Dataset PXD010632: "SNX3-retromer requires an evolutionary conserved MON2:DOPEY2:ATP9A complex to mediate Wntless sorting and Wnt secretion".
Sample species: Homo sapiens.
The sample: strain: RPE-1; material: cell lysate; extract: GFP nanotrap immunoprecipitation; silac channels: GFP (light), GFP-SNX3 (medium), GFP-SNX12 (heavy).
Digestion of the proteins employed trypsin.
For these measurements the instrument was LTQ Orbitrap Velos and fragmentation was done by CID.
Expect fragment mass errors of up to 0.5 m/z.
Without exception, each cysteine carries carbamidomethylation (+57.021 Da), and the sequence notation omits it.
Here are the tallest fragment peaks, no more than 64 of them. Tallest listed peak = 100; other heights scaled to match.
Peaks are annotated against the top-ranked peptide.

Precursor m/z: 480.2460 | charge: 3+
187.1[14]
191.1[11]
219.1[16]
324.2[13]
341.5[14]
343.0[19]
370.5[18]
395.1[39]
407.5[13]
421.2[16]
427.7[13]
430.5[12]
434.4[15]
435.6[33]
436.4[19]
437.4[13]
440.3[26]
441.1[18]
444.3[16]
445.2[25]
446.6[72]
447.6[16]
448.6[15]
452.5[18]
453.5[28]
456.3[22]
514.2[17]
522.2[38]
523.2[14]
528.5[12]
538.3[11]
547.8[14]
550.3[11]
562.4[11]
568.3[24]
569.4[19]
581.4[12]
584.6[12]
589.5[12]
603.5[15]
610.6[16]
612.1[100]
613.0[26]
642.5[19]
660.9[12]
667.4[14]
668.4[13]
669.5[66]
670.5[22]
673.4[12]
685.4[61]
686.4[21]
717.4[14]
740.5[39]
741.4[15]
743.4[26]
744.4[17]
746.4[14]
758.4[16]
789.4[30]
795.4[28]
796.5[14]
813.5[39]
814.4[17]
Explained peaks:
421.2 → y3
446.6 → y10+++
522.2 → y4
523.2 → y4 iso1
568.3 → b5
669.5 → y10++
685.4 → y5
686.4 → y5 iso1
Best hit: TPQQLWYTHEK[Label:13C(6)15N(2)] (0.99)
Modified residues: a heavy SILAC label on K11 | Chemical formula: C60[13C]6H95N15[15N]2O19 | Protein: Nucleolar transcription factor 1 (UBTF, P17480) | Taxon: Homo sapiens | Neutral mass: 1437.716 Da | Order not shown by the fragments: P2-L5, H9-K11